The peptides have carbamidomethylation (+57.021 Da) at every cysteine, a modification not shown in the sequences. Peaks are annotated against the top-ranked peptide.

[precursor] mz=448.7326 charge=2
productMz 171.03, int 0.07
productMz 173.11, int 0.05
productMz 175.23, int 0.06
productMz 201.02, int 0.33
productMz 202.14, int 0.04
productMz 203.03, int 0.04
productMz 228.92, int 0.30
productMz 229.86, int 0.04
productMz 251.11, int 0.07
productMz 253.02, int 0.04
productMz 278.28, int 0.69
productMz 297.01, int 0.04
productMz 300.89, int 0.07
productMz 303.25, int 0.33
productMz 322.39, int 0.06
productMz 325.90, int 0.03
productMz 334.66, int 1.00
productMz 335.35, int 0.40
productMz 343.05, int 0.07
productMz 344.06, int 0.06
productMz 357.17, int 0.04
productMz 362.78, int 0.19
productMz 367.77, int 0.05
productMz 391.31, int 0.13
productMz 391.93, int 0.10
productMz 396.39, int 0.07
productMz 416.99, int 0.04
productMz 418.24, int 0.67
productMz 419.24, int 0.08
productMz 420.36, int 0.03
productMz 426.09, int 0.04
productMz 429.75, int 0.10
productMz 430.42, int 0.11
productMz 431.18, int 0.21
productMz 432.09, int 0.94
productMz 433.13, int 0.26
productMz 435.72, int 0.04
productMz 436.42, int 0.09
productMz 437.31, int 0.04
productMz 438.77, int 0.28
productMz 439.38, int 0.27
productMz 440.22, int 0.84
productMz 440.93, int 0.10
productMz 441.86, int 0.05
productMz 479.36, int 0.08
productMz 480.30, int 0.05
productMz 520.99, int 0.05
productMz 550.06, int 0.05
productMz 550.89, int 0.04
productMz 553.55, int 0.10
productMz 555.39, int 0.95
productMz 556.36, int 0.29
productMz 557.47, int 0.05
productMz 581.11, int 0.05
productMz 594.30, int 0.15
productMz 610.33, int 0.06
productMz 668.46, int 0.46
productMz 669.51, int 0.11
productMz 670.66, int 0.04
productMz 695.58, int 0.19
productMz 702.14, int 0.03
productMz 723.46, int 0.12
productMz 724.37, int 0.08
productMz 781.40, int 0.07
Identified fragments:
175.23: y1
303.25: y3
418.24: y4
555.39: y5
278.28: y5^2
668.46: y6
334.66: y6^2
781.40: y7
391.31: y7^2
228.92: b2
479.36: b4
594.30: b5
201.02: a2
419.24: y4 iso1
556.36: y5 iso1
669.51: y6 iso1
Interpretation: DIIHDAGR [0.99]
PTMs: none
Matched intensity: 49%
Cleavages seen: 6 of 7
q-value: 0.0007
Protein: 60S ribosomal protein L2 (LEL_08169, A0A162KGI3)
Position in protein: 47-54

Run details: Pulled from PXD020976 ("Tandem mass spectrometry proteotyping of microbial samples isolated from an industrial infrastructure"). Digested with trypsin. Instrument = LTQ Orbitrap. Fragment m/z values are accurate only to about 0.5.